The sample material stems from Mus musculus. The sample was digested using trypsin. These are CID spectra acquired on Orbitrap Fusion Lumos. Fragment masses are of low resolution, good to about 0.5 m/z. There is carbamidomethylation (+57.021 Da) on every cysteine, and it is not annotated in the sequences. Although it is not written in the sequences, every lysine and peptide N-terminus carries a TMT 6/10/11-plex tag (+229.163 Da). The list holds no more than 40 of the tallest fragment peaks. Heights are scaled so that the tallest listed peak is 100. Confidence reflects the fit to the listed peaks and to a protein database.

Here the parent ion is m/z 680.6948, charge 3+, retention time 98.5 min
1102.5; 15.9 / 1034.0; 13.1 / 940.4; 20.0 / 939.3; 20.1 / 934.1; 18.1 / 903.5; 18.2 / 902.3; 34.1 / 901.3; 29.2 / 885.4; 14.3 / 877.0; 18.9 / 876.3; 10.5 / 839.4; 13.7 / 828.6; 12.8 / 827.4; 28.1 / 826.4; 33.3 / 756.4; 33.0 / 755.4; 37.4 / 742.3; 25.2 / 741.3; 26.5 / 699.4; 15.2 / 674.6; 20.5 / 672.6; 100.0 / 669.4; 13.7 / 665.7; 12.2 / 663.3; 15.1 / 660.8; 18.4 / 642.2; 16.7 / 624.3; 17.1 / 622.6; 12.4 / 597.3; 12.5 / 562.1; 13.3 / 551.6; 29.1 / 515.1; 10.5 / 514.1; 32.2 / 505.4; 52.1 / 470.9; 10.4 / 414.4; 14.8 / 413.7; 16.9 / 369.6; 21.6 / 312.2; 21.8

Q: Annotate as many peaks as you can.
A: 312.2 y2, 514.1 y4, 515.1 y4 isotope, 551.6 y10++, 624.3 b4-H2O, 642.2 b4, 741.3 y7, 755.4 b5, 826.4 b6, 901.3 y8, 939.3 b7

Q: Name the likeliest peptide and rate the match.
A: DLPSIAISLCGGLSDHR
Reliability: probable

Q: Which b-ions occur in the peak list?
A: b4, b5, b6 and b7.